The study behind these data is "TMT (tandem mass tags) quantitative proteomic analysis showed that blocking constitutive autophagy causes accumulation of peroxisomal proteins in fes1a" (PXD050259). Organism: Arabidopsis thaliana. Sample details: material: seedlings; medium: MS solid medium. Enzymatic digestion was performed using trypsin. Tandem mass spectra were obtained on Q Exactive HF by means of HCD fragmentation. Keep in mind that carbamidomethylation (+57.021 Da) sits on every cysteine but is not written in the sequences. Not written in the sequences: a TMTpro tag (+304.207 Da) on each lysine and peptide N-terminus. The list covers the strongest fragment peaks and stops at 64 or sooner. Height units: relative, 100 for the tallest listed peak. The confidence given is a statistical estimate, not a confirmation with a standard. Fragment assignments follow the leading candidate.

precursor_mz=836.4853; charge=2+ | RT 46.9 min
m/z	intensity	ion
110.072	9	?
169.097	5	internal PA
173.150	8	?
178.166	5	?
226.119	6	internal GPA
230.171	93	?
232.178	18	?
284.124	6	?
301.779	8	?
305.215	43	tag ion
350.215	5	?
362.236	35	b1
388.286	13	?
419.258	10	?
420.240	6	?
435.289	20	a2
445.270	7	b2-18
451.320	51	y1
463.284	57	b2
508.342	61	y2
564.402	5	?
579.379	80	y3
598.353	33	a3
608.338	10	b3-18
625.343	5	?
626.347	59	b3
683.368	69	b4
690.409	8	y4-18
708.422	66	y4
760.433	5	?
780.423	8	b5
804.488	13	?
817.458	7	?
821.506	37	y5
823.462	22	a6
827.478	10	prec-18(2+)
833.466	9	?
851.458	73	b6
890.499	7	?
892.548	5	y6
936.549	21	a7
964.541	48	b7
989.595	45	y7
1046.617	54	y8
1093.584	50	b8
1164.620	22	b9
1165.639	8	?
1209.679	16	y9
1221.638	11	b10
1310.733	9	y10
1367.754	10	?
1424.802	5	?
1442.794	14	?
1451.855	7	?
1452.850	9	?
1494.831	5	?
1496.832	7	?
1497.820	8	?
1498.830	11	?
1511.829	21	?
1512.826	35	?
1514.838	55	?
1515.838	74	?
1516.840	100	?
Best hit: GTYGPAIEAGK
Probability: 99%
Modified residues: only the fixed ones
Mass error: +4.3 ppm
Explained intensity: 63%
Bond coverage: 10 of 10
Measured neutral mass: 1670.956 Da
Residues whose order the peaks leave open: none